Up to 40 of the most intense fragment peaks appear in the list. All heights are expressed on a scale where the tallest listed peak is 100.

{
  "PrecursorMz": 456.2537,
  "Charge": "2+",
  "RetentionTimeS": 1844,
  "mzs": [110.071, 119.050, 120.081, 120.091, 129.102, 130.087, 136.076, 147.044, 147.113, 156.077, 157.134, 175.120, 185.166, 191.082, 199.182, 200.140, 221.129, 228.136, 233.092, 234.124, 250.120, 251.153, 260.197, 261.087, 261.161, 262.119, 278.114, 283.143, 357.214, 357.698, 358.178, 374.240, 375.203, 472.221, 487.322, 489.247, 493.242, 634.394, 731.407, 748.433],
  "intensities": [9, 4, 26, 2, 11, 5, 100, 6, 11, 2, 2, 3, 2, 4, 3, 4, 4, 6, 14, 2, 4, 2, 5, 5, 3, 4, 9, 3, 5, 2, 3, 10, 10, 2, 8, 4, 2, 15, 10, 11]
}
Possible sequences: {"YNFLNIK": "80%", "YNFLNLK": "20%"}
These differ only by I and L, which have the same mass.
Explained peaks (first sequence): immonium F at 120.081, y1-H2O at 129.102, y1-NH3 at 130.087, immonium Y at 136.076, y1 at 147.113, internal LN-CO at 200.140, internal LN at 228.136, internal NF-CO at 234.124, a2 at 250.120, y2 at 260.197, b2-NH3 at 261.087, internal FL at 261.161, internal NF at 262.119, b2 at 278.114, y3-NH3 at 357.214, y3 at 374.240, internal NFL at 375.203, y4 at 487.322, internal NFLN at 489.247, y5 at 634.394, y6-NH3 at 731.407, y6 at 748.433

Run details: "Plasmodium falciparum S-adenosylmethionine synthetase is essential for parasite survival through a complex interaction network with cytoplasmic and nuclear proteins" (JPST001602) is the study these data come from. Sample details: organism: Plasmodium falciparum; strain: NF54; extract: streptavidin pull-down of biotinylated proteins; method: nanoLC-MS/MS Orbitrap Exploris 480 DDA positive mode. Protein cleavage by trypsin. How were the ions fragmented? By HCD.